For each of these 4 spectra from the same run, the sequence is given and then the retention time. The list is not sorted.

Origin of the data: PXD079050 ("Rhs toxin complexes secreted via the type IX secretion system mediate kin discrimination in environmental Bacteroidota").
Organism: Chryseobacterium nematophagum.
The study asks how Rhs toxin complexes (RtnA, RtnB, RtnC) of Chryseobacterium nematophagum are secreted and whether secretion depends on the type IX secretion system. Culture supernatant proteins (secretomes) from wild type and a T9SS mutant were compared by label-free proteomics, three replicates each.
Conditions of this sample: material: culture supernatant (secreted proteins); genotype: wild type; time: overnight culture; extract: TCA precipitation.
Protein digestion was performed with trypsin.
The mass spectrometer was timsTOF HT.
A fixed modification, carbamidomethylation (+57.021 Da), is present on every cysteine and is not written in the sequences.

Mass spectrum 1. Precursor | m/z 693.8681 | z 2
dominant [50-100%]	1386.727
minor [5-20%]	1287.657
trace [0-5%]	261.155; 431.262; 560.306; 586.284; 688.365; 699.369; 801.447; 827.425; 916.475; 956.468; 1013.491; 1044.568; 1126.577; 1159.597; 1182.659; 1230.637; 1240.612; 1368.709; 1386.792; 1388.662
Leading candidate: VGADKDLQEGINK
Match probability: 99%
Identified fragments: y2+ = 261.16, y4+ = 431.26, y5+ = 560.31, y6+ = 688.37, y7+ = 801.45, y8+ = 916.48, y9+ = 1044.57, y10+ = 1159.60, y11+ = 1230.64, y12+ = 1287.66, b6+ = 586.28, b7+ = 699.37, b8+ = 827.43, b9+ = 956.47, b10+ = 1013.49, b11+ = 1126.58, b12+ = 1240.61, prec+ = 1386.73
RT: 22.1 min

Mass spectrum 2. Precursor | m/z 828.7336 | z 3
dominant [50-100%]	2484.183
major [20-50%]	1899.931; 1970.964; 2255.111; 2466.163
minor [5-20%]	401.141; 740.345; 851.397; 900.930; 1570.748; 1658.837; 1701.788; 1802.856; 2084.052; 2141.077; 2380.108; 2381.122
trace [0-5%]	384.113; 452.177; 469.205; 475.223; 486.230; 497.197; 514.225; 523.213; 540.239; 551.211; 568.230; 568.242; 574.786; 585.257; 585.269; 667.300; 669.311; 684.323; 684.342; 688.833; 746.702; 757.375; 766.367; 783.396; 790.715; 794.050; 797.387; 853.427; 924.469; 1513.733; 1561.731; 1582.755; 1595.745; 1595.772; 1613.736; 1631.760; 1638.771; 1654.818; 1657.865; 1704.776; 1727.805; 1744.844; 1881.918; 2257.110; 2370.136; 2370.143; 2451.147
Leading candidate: NDNGLAVVMGHEVSHALAGHGNER
Match probability: 99%
Identified fragments: y4+ = 475.22, y6+ = 669.31, y7+ = 740.35, y8+ = 853.43, y9+ = 924.47, y11++ = 574.79, y13++ = 688.83, y14+ = 1513.73, y14++ = 757.38, y15+ = 1570.75, y16+ = 1701.79, y16++ = 851.40, y17++ = 900.93, y18+ = 1899.93, y19+ = 1970.96, y20+ = 2084.05, y21+ = 2141.08, y22+ = 2255.11, y23+ = 2370.14, y23+++ = 790.72, b4+ = 401.14, b5+ = 514.23, b6+ = 585.26, b7+ = 684.32, b8+ = 783.40, b16+ = 1631.76, b17+ = 1744.84, y18-H2O+ = 1881.92, b4-NH3+ = 384.11, b5-NH3+ = 497.20, b6-NH3+ = 568.24, b7-NH3+ = 667.30, b8-NH3+ = 766.37, b16-H2O+ = 1613.74, b17-NH3+ = 1727.81, a5+ = 486.23, prec+ = 2484.18
RT: 37.0 min

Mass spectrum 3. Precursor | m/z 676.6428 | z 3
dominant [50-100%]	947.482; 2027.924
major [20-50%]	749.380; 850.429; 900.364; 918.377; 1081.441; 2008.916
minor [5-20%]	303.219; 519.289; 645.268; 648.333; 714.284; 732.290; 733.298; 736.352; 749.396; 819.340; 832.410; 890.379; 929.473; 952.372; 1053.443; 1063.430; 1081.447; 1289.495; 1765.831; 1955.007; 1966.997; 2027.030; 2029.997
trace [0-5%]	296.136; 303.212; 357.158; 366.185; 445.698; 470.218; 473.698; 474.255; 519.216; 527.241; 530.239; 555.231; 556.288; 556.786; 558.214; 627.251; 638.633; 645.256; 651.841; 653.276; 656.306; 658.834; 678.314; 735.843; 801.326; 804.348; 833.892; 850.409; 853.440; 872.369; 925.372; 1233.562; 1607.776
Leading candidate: DFTGHSSWYPTTETDKR
Match probability: 99%
Identified fragments: y2+ = 303.21, y4+ = 519.29, y5+ = 648.33, y6+ = 749.38, y7+ = 850.43, y8+ = 947.48, y12++ = 735.84, y15+ = 1765.83, b6+ = 645.27, b7+ = 732.29, b8+ = 918.38, b9+ = 1081.44, y6-H2O++ = 366.19, y7-H2O+ = 832.41, y8-H2O+ = 929.47, b6-H2O+ = 627.25, b7-H2O+ = 714.28, b8-H2O+ = 900.36, b9-H2O+ = 1063.43, a8+ = 890.38, a9+ = 1053.44, prec+ = 2027.92, internal TGH = 296.14
RT: 30.1 min

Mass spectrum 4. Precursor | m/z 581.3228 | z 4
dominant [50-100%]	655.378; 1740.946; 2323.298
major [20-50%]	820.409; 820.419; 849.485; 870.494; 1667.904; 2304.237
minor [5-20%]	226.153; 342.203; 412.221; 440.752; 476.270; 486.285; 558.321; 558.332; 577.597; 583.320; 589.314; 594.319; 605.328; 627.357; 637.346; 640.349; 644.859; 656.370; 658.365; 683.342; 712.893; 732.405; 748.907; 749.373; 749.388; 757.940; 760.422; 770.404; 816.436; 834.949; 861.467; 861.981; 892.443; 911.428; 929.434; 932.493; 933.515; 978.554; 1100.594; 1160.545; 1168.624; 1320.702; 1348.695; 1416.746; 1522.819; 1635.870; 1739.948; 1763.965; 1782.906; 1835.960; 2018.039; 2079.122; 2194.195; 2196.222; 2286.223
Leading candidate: KDNPKPEVVKSETSKPAATAPK
Match probability: 99%
Identified fragments: y6+ = 558.32, y7+ = 655.38, y9+ = 870.49, y10++ = 486.29, y11+ = 1100.59, y12++ = 594.32, y13++ = 658.37, y17+ = 1739.95, y21+ = 2194.20, b5+ = 583.32, b14++ = 770.40, b15+ = 1667.90, b17+ = 1835.96, b20+ = 2079.12, y2-H2O+ = 226.15, y15-NH3++ = 748.91, y17-H2O++ = 861.47, y17-NH3++ = 861.98, internal PAATA = 412.22
RT: 18.3 min